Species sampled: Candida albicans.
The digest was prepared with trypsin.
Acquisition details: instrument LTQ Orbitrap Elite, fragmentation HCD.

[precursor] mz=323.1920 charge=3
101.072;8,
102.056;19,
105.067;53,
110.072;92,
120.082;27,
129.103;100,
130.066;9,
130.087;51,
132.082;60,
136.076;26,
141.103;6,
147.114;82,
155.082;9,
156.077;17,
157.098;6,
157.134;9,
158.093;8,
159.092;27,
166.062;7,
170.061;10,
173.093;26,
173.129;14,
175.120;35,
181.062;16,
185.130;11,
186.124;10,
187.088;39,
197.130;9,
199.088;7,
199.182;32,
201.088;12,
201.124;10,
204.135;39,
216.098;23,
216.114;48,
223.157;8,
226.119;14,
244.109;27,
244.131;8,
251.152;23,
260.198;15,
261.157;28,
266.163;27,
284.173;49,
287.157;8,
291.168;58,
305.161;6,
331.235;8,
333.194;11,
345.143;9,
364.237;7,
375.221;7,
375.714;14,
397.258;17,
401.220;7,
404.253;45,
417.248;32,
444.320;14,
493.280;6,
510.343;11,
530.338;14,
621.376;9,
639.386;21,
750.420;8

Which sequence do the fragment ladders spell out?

The precursor's neutral mass is 966.554 Da, given m/z 323.1920 and charge 3+.

y ions: C-terminus first, starting mass water plus a proton (19.018):
y1 147.114: +128.096 = K
y2 284.173: +137.059 = H
y3 397.258: +113.085 = L/I
y4 510.343: +113.085 = L/I
y5 639.386: +129.043 = E
From the last y ion to the intact peptide (MH+): 328.18 = residues not identified by this step

Result: [328.18]ELLHK, incomplete where a mass is shown. L = Leu or Ile.

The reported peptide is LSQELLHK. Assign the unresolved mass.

- LSQ: calculated 328.175, observed 328.18
Calculated mass 966.550 Da; observed 966.554 Da.

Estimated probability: 0.99
Peak assignments:
  101.072 immonium Q
  102.056 immonium E
  110.072 immonium H
  129.103 y1-H2O
  130.087 y1-NH3
  147.114 y1
  173.129 a2
  201.124 b2
  266.163 y2-H2O
  284.173 y2
  345.143 int. SQE
  364.237 int. LLH
  375.221 y6-H2O^2
  375.714 y6-NH3^2
  397.258 y3
  493.280 int. ELLH
  510.343 y4
  621.376 y5-H2O
  639.386 y5
  750.420 y6-NH3